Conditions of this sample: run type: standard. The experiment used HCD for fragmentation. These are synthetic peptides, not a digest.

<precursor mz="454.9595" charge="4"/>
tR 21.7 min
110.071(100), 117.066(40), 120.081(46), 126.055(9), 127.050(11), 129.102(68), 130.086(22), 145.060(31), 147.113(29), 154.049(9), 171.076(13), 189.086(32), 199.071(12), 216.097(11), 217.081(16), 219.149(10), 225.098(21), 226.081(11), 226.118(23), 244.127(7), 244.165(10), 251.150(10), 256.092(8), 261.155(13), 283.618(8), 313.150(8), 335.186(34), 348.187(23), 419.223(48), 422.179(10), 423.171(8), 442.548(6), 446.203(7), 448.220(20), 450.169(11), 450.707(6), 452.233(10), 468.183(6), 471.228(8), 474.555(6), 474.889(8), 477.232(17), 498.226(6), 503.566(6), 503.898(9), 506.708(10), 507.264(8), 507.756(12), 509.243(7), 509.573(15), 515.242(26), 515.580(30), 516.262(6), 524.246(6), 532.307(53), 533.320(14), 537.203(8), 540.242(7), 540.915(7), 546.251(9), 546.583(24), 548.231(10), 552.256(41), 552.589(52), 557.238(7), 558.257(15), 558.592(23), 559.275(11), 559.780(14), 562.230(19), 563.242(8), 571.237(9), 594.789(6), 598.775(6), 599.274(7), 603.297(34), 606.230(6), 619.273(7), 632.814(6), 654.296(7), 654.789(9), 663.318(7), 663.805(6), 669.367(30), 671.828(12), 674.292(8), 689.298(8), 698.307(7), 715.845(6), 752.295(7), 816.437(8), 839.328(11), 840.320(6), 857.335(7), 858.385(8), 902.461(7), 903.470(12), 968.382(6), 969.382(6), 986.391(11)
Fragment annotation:
147.113 → y(1)+
261.155 → y(2)+
348.187 → y(3)+
419.223 → y(4)+
532.307 → y(5)+
669.367 → y(6)+
335.186 → y(6)++
816.437 → y(7)+
903.470 → y(8)+
452.233 → y(8)++
516.262 → y(9)++
559.780 → y(10)++
603.297 → y(11)++
671.828 → y(12)++
448.220 → y(12)+++
477.232 → y(13)+++
515.242 → y(14)+++
558.257 → y(15)+++
145.060 → b(2)+
129.102 → y(1)-H2O+
130.086 → y(1)-NH3+
244.127 → y(2)-NH3+
507.264 → y(9)-H2O++
507.756 → y(9)-NH3++
594.789 → y(11)-NH3++
663.318 → y(12)-NH3++
127.050 → b(2)-H2O+
256.092 → b(3)-H2O+
117.066 → a(2)+
450.707 → prec-NH3++++
189.086 → internal SE-CO
199.071 → internal SE-H2O
216.097 → internal SQ
217.081 → internal SE
225.098 → internal SH
251.150 → internal HL
468.183 → internal ENSH
110.071 → imm(H)
120.081 → imm(F)
515.580 → y(14)+++ isotope
558.592 → y(15)+++ isotope
Sequence: GSENSHSSQSFHLASNK (0.99)
PTMs: none
Molecular formula: C74H113N25O29
Theoretical neutral mass: 1815.8136 Da
Explained intensity: 61%
Bonds covered: 15 of 16
Neutral mass: 1815.809 Da
Order not fixed by the main ion series: G1-S2